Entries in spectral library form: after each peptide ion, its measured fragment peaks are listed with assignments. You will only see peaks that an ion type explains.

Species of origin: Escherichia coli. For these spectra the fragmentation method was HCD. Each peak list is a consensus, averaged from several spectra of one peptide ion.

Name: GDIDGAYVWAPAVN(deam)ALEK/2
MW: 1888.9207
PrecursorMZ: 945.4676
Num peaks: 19
136.076 28 immonium Y
147.113 14 y1
244.093 20 internal-DGA
268.165 11 internal-PAV
292.129 15 internal-GAY
300.155 16 internal-N(deam)AL
339.201 10 internal-APAV
401.164 10 b4
407.156 13 internal-DGAY
460.277 36 y4
529.223 14 b6
575.303 48 y5
674.375 11 y6
692.285 14 b7
842.462 100 y8
913.498 47 y9
1099.577 64 y10
1198.644 26 y11
1361.714 18 y12
Match probability: 99%

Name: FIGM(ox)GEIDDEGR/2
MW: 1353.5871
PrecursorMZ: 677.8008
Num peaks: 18
102.055 17 immonium E
112.087 8 immonium R-NH3
120.081 100 immonium F
158.093 16 y1-NH3
175.119 57 y1
232.141 19 y2
233.165 73 a2
261.160 19 b2
318.182 17 b3
361.185 33 y3
476.211 22 y4
591.239 21 y5
704.321 21 y6
833.365 12 y7
890.389 39 y8
973.425 11 y9-CH4SO
1030.439 59 y10-CH4SO
1094.446 14 y10
Match probability: 99%

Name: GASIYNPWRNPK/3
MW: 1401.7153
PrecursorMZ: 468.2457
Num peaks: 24
101.072 81 a2
129.066 39 b2
129.103 68 y1-H2O
130.087 18 y1-NH3
136.076 100 immonium Y
147.113 29 y1
159.077 8 internal-AS
173.129 81 internal-SI-CO
183.113 11 internal-SI-H2O
201.124 58 internal-SI
216.098 9 b3
226.155 15 y2-H2O
244.166 51 y2
278.114 21 internal-YN
399.226 50 y6++
456.247 20 y7++
537.779 49 y8++
594.321 11 y9++
637.837 22 y10++
700.391 8 y5
780.419 9 y6-NH3
797.443 66 y6
911.489 16 y7
1074.549 15 y8
Match probability: 99%

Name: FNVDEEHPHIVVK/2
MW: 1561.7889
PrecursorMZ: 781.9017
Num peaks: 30
110.071 19 immonium H
120.081 55 immonium F
129.102 34 y1-H2O
130.086 17 y1-NH3
147.113 43 y1
245.094 11 b2-NH3
246.181 41 y2
262.118 100 b2
267.109 12 internal-EH
345.250 26 y3
361.189 14 b3
447.271 11 internal-PHIV
458.334 10 y4
546.338 10 internal-PHIVV
553.236 18 b9++
601.812 11 y10++
609.780 15 b10++
651.346 19 y11++
659.312 21 b11++
692.444 67 y6
708.367 13 y12++
708.858 18 y12++ isotope
829.506 20 y7
843.361 18 a7
871.357 24 b7
1087.592 17 y9
1202.616 45 y10
1218.552 17 b10
1301.680 19 y11
1317.620 22 b11
Match probability: 99%